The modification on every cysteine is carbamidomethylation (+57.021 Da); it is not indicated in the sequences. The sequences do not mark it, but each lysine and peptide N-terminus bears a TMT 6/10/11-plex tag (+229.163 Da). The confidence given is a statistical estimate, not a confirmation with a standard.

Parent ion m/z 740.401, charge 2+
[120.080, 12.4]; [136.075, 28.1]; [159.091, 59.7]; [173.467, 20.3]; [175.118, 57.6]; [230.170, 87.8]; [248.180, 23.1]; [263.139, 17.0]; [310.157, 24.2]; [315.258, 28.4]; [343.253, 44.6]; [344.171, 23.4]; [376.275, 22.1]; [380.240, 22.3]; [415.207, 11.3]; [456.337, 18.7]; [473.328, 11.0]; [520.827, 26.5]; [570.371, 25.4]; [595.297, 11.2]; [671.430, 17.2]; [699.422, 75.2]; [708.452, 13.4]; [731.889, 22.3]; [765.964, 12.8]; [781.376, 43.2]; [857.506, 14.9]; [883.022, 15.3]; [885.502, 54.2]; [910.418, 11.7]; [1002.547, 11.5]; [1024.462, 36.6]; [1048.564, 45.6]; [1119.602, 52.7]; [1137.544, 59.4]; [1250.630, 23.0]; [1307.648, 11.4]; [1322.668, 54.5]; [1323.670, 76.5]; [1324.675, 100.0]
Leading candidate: LLNEWYAWR - 0.99
Mods: only the fixed ones | Elemental formula: C69[13C]4H103N16[15N]O16 | Calculated monoisotopic mass: 1478.7873 Da | Bonds covered: 8 of 8 | From protein: Eukaryotic translation initiation factor 3 subunit B (PRT1, G0RXS6) | Species: Chaetomium thermophilum
Fragment annotation:
[120.080, 12.4] "?"; [136.075, 28.1] "Y immonium"; [159.091, 59.7] "W immonium"; [173.467, 20.3] "?"; [175.118, 57.6] "y1"; [230.170, 87.8] "cleaved tag"; [248.180, 23.1] "?"; [263.139, 17.0] "?"; [310.157, 24.2] "?"; [315.258, 28.4] "a1"; [343.253, 44.6] "b1"; [344.171, 23.4] "y2-NH3"; [376.275, 22.1] "?"; [380.240, 22.3] "?"; [415.207, 11.3] "y3-NH3"; [456.337, 18.7] "b2"; [473.328, 11.0] "?"; [520.827, 26.5] "?"; [570.371, 25.4] "?"; [595.297, 11.2] "y4"; [671.430, 17.2] "a4"; [699.422, 75.2] "b4"; [708.452, 13.4] "?"; [731.889, 22.3] "parent-NH3²⁺"; [765.964, 12.8] "?"; [781.376, 43.2] "y5"; [857.506, 14.9] "a5"; [883.022, 15.3] "?"; [885.502, 54.2] "b5"; [910.418, 11.7] "y6"; [1002.547, 11.5] "?"; [1024.462, 36.6] "y7"; [1048.564, 45.6] "b6"; [1119.602, 52.7] "b7"; [1137.544, 59.4] "y8"; [1250.630, 23.0] "?"; [1307.648, 11.4] "?"; [1322.668, 54.5] "?"; [1323.670, 76.5] "?"; [1324.675, 100.0] "?"

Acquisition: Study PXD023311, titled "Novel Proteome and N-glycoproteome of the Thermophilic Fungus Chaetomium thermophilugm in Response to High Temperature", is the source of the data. Sample: Thermochaetoides thermophila. Experimental condition: strain: CGMCC 3.17990; material: mycelium; medium: CCM medium; time: 3 days growth; temperature: 30, 50 and 55 °C mixed in one TMT set; fraction: 6. The digest was prepared with trypsin. Setup: Q Exactive Plus, HCD.